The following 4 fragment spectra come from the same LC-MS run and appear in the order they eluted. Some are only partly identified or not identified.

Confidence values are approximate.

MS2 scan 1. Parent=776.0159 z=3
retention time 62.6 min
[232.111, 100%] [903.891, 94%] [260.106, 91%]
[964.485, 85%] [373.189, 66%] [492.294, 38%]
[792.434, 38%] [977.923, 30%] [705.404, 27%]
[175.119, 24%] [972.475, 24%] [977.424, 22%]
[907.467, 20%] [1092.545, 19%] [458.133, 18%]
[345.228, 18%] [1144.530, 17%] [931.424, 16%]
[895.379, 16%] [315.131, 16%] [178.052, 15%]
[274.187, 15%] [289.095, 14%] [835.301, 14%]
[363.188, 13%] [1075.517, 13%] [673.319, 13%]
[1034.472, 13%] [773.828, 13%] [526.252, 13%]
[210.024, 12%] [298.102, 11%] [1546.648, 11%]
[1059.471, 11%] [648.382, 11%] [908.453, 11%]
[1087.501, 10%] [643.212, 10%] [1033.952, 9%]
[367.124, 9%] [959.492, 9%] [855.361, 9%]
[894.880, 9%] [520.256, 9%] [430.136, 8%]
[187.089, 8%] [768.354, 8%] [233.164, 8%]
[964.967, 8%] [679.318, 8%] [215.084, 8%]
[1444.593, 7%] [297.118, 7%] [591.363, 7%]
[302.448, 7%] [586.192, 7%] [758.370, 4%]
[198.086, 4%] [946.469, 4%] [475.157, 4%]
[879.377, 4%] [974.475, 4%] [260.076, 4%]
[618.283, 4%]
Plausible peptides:
1. C(cam)VLFPYGGC(cam)QGN(deam)GNKFYSEK (secure)
Formula: C103H148N26O32S2 | Calculated monoisotopic mass: 2325.0194 Da | Error: +2.8 ppm
Peak identities:
* 232.11 = a2
* 260.11 = b2
* 289.10 = int C(cam)Q
* 363.19 = y3
* 373.19 = b3
* 520.26 = b4
* 526.25 = y4
* 673.32 = y5
* 773.83 = y14 2+
* 855.36 = y15 2+
* 894.88 = y16-H2O 2+
* 895.38 = y16-NH3 2+
* 903.89 = y16 2+
* 972.48 = y8
* 977.42 = y17 2+
* 977.92 = y17 2+ iso1
* 1033.95 = y18 2+
* 1087.50 = y9
* 1144.53 = y10
* 1546.65 = y14

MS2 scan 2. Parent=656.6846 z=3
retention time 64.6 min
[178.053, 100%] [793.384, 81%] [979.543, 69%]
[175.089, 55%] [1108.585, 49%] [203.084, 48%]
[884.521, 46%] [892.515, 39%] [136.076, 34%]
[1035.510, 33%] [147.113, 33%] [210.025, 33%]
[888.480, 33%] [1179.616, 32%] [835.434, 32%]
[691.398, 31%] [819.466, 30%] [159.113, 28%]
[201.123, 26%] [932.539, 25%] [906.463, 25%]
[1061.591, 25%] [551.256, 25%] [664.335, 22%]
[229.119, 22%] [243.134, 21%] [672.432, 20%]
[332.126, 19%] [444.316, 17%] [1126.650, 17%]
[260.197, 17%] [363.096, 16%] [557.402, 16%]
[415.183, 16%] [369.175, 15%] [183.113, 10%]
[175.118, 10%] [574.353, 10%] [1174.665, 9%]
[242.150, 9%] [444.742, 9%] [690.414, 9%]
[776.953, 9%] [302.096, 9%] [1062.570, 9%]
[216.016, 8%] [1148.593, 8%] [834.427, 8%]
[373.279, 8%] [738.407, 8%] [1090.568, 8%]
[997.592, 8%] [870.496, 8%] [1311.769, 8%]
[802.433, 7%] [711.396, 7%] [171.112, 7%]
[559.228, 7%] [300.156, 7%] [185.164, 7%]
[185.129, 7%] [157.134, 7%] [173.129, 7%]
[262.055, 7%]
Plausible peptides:
1. HGVQELEIELQSQ(deam)LSKK at M+1 (probable)
2. HGVQELEIELQ(deam)SQLSKK at M+1 (outside chance)
Formula: C85H143N23O30 | Calculated monoisotopic mass: 1966.0371 Da
Peak identities, assuming the first:
* 147.11 = y1
* 551.26 = b5
* 664.34 = b6
* 691.40 = y6
* 793.38 = b7
* 802.43 = y7-NH3
* 906.46 = b8
* 932.54 = y8
* 1035.51 = b9
* 1061.59 = y9
* 1148.59 = b10
* 1174.67 = y10

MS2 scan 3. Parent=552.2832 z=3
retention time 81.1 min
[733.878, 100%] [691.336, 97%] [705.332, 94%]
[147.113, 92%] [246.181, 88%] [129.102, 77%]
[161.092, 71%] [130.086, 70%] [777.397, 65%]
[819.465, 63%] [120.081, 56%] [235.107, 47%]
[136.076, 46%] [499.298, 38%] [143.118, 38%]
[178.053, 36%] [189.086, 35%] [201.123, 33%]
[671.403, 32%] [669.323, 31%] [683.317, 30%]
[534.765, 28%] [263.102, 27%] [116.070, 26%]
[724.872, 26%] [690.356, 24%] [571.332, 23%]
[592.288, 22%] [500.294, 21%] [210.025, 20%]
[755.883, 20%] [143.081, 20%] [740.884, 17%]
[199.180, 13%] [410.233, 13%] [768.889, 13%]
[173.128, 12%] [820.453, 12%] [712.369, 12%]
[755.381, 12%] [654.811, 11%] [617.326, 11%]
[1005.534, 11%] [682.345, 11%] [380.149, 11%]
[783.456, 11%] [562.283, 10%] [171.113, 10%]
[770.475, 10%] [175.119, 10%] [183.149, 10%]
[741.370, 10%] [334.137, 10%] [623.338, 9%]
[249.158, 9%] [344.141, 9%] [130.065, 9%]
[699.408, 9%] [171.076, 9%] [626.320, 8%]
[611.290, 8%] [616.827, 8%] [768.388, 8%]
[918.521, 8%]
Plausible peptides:
1. TSSFALNLPTLPEVK with a calcium ion in place of two protons (+37.947 Da) (unlocalised) (uncertain)
Peak identities:
* 120.08 = imm(F)
* 129.10 = y1-H2O
* 130.09 = y1-NH3
* 147.11 = y1
* 161.09 = a2
* 171.08 = b2-H2O
* 189.09 = b2
* 246.18 = y2
* 616.83 = y11 2+
* 617.33 = y11 2+ iso1
* 690.36 = y12 2+
* 724.87 = y13-H2O 2+
* 733.88 = y13 2+
* 768.39 = y14-H2O 2+
* 768.89 = y14-NH3 2+
* 777.40 = y14 2+

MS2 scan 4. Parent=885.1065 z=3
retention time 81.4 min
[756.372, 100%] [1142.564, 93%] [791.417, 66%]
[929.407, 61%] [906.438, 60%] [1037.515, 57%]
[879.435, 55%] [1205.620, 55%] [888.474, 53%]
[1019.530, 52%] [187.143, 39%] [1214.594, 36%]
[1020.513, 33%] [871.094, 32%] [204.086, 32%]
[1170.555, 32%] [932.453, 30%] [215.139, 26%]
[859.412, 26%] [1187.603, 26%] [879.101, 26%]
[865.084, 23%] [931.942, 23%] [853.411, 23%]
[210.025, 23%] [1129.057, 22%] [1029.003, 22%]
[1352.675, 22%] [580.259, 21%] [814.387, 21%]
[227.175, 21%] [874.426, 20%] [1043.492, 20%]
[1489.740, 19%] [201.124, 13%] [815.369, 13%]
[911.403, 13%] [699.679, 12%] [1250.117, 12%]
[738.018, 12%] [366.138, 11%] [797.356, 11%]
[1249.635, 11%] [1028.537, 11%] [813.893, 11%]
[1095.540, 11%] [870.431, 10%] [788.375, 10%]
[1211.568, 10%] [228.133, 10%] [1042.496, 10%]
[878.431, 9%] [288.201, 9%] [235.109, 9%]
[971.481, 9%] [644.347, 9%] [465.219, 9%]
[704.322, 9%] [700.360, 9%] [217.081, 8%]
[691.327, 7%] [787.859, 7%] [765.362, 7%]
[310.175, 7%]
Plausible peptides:
1. TILDDLRAEDHFSVIDFNQNIR with a sodium ion in place of a proton (+21.982 Da); the site is not settled (uncertain)
Peak identities:
* 187.14 = a2
* 215.14 = b2
* 227.18 = int IL
* 228.13 = int NI
* 288.20 = y2
* 580.26 = b5
* 644.35 = y5
* 791.42 = y6
* 874.43 = b15 2+
* 879.10 = prec-H2O 3+
* 879.44 = prec-NH3 3+
* 906.44 = y7
* 931.94 = b16 2+
* 1019.53 = y8
* 1028.54 = y17-H2O 2+
* 1029.00 = y17-NH3 2+
* 1037.52 = y17 2+
* 1187.60 = y10-H2O
* 1205.62 = y10
* 1211.57 = y20-NH3 2+
* 1352.68 = y11
* 1489.74 = y12

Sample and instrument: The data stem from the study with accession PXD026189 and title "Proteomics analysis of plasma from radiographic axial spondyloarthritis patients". Source species: Homo sapiens. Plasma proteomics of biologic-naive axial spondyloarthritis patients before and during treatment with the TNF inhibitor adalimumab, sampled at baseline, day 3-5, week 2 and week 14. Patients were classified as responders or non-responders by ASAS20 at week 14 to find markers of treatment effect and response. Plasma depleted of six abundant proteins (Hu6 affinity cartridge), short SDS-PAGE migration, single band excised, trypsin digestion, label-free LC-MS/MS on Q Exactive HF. Conditions of this sample: material: depleted plasma; time: baseline; treatment: none (pre-treatment); clinical group: axial spondyloarthritis, non-responder. Protein cleavage by trypsin. Analysis was carried out on Q Exactive HF.